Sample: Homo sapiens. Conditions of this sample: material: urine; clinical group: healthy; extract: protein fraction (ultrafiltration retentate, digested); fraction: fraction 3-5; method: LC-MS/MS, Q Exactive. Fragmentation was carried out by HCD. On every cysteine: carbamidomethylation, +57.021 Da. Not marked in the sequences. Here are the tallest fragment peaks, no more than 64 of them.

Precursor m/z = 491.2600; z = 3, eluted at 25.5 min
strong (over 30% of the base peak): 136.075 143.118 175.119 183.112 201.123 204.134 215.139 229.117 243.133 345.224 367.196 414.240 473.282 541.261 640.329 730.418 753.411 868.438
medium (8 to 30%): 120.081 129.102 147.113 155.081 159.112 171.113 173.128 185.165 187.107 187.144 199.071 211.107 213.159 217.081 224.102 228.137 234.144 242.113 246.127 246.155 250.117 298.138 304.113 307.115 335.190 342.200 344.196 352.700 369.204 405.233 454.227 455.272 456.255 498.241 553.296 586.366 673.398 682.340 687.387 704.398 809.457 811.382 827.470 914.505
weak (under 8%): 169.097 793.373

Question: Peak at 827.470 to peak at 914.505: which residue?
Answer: The difference is 87.035, which corresponds to serine (S), residue mass 87.032.

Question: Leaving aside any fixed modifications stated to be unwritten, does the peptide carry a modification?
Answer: No modifications to list.

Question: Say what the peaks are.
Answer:
175.119,y1
246.155,y2
345.224,y3
473.282,y4
586.366,y5
673.398,y6
730.418,y7
827.470,y8
414.240,y8++
914.505,y9
243.133,b2
342.200,b3
455.272,y4-H2O
456.255,y4-NH3
809.457,y8-H2O
405.233,y8-H2O++
215.139,a2
224.102,internal-SPG-H2O
242.113,internal-SPG
304.113,internal-SES

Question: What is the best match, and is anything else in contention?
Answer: LEVSESPGSIQVAR
ID confidence: 90%
Also possible: none found

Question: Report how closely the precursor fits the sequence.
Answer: A theoretical m/z of 491.2632 puts the error at -6.5 ppm.

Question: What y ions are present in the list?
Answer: y1, y2, y3, y4, y5, y6, y7, y8 and y9.